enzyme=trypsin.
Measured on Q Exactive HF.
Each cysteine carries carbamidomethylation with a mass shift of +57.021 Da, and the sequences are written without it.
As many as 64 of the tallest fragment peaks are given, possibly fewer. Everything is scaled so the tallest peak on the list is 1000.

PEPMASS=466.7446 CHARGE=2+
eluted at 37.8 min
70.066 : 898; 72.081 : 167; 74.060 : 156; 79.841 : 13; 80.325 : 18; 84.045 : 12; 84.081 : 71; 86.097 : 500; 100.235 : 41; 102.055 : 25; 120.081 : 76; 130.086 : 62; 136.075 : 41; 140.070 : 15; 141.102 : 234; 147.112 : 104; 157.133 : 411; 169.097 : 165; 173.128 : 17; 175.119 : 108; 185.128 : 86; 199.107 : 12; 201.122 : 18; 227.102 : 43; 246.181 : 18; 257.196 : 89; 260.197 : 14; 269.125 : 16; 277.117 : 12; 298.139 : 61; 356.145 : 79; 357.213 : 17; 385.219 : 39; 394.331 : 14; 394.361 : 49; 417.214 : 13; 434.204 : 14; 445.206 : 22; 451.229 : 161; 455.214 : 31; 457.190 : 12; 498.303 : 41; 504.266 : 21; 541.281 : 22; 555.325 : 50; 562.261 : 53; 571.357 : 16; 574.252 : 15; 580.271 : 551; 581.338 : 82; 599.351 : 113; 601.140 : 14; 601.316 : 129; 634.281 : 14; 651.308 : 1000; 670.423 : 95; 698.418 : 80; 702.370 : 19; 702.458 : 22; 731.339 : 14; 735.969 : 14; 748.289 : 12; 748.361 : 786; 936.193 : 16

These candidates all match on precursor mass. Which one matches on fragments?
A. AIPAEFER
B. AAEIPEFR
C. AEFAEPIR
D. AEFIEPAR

Choice A (AIPAEFER).

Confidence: 0.99
Ion assignments: {"y1": 175.119, "y3": 451.229, "y4": 580.271, "y5": 651.308, "y6": 748.361, "b2": 185.128, "y3-NH3": 434.204, "y4-H2O": 562.261, "y5-NH3": 634.281, "y6-NH3": 731.339, "a2": 157.133, "int. PA-CO": 141.102, "int. PA": 169.097, "int. EF": 277.117, "int. PAE": 298.139, "int. PAEF": 445.206, "int. PAEFE": 574.252, "immonium P": 70.066, "immonium E-H2O": 84.045, "immonium L/I": 86.097, "immonium E": 102.055, "immonium F": 120.081}
Probably co-isolated: IRDLTVTPEEVK [z=3] - y1 147.112, y2 246.181, b3 385.219, b4 498.303, y4 504.266, b5 599.351, y5 601.316, b6 698.418, y6 702.370